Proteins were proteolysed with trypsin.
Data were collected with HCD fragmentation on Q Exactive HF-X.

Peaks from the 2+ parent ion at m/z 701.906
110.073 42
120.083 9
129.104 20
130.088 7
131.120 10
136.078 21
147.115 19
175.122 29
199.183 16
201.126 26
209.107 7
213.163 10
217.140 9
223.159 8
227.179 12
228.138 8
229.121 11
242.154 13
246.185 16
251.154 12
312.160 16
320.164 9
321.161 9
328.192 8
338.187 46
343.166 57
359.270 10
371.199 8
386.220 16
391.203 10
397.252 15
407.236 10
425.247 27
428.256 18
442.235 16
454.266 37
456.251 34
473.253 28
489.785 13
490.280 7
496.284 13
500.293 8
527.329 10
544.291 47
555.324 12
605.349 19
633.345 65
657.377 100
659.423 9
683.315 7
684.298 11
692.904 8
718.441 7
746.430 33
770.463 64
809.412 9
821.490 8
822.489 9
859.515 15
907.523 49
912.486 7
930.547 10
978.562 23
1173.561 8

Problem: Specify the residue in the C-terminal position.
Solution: R = arginine.

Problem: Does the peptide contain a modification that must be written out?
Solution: Yes. Modification(s): cyclisation to pyroglutamate on the N-terminus.

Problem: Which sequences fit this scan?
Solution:
1. (pyro)-QVTLAHIIASPNR, probability 0.99

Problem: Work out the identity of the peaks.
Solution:
| m/z | ion |
|---|---|
| 657.377 | y_6 |
| 633.345 | b_6 |
| 770.463 | y_7 |
| 907.523 | y_8 |
| 544.291 | y_5 |
| 110.073 | imm(H) |
| 454.266 | y_8^2 |
| 746.430 | b_7 |
| 175.122 | y_1 |
| 473.253 | y_4 |
| 425.247 | b_4 |
| 201.126 | internal VT |
| 978.562 | y_9 |
| 605.349 | a_6 |
| 312.160 | b_3 |
| 386.220 | y_3 |
| 199.183 | internal II-CO |
| 859.515 | b_8 |
| 397.252 | a_4 |
| 496.284 | b_5 |
| 489.785 | y_9^2 |
| 227.179 | internal II |
| 251.154 | internal HI |
| 930.547 | b_9 |
| 407.236 | b_4-H2O |
| 223.159 | internal HI-CO |
| 500.293 | b_10-H2O^2 |
| 692.904 | precursor-H2O^2 |
| 209.107 | internal AH |

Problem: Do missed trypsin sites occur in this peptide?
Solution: No missed sites.

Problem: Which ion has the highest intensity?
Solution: Identity of m/z 657.377: y_6 - the last 6 residues (IASPNR), charge 1+.

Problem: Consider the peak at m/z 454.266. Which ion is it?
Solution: m/z 454.266: y_8^2, the last 8 residues (HIIASPNR), charge 2+.